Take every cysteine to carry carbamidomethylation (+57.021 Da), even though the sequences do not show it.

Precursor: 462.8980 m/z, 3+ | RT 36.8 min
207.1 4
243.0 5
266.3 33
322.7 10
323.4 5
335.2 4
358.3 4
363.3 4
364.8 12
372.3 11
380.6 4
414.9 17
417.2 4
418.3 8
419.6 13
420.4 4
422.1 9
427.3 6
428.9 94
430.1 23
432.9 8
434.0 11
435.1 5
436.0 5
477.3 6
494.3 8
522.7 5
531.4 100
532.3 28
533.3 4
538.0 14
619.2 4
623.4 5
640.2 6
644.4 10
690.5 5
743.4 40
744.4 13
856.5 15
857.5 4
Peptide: ARGDEDVLPVCR - almost certain, 99%
Chemical formula: C56H95N19O20S
Precursor mass error: +0.0 ppm
Bonds covered: 4 of 11
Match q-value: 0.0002
From protein: C2 domain-containing protein (TCDM_06709, V5BG00)
Protein positions: 220-231
Taxon: Trypanosoma cruzi
Ion assignments: 266.3: y4²⁺, 322.7: b6²⁺ or y5²⁺, 335.2: y2, 372.3: y6²⁺ or b7²⁺, 417.2: y3-NH3, 428.9: b8²⁺, 477.3: b9²⁺, 494.3: y8²⁺, 531.4: y4, 532.3: y4 M+1, 644.4: y5 or b6, 743.4: y6 or b7, 856.5: b8, 857.5: b8 M+1

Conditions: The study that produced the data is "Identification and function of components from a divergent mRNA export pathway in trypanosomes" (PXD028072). Organism of origin: Trypanosoma cruzi Dm28c. Sample details: strain: Dm28c; genotype: wild type. The digest was prepared with trypsin. Which instrument? LTQ Orbitrap XL ETD. Fragment masses are of low resolution, good to about 0.5 m/z.